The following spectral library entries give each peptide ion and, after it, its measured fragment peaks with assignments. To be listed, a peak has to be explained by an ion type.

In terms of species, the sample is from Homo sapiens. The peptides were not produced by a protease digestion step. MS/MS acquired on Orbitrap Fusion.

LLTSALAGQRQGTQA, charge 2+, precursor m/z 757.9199
199.181 25 a2
200.103 11 y2-H2O
201.087 13 y2-NH3
227.176 20 b2
670.412 23 b7
704.387 15 b14-H2O++
713.398 28 b14++
845.424 126 y8
916.463 66 y9
1029.549 54 y10
1100.591 16 y11
1187.614 29 y12
1288.657 21 y13
1297.720 29 b13
1514.831 999 p
Confidence in the match: 99%

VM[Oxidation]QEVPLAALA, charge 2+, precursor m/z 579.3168
86.096 195 imm. L/I
203.139 61 y2
211.144 21 internal-PL
258.109 22 internal-QE
282.181 23 internal-PLA
353.219 25 internal-PLAA
357.176 32 internal-QEV
405.144 24 internal-M[Oxidation]QE
504.212 94 b4
555.350 86 y6
575.287 36 a5
603.282 203 b5
700.333 33 b6
813.417 124 b7
884.458 318 b8
955.492 999 b9
1068.576 397 b10
Confidence in the match: 99%

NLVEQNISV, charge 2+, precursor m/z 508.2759
84.043 50 imm. E-H2O
86.096 524 imm. L/I
87.055 80 a1
101.071 34 imm. Q
118.086 240 y1
173.129 31 internal-IS-CO
183.113 70 internal-IS-H2O
187.108 46 y2-H2O
200.140 424 a2
201.124 45 internal-IS
205.118 751 y2
228.134 291 b2
229.118 46 internal-VE
240.098 63 internal-EQ-H2O
243.109 38 internal-QN
258.109 33 internal-EQ
310.176 30 b3-NH3
327.203 209 b3
339.167 26 internal-VEQ-H2O
354.141 59 internal-EQN-H2O
356.193 30 internal-QNI
357.177 44 internal-VEQ
372.152 46 internal-EQN
456.246 67 b4
471.220 45 internal-VEQN
485.235 37 internal-EQNI
584.305 164 b5
671.338 102 y6-H2O
681.321 85 b6-NH3
689.347 61 y6
698.347 359 b6
771.389 33 y7-NH3
783.435 165 a7
788.416 79 y7
794.405 209 b7-NH3
811.431 999 b7
880.451 158 b8-H2O
881.441 106 b8-NH3
898.462 581 b8
Confidence in the match: 99%

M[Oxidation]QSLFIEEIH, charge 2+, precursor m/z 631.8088
110.071 24 imm. H
120.080 16 imm. F
156.076 61 y1
259.074 11 b2-NH3
269.161 16 y2
276.101 18 b2
372.176 13 internal-IEE
398.203 12 y3
527.245 15 y4
640.330 25 y5
787.397 33 y6
900.481 24 y7
987.514 48 y8
1262.609 999 p
Confidence in the match: 99%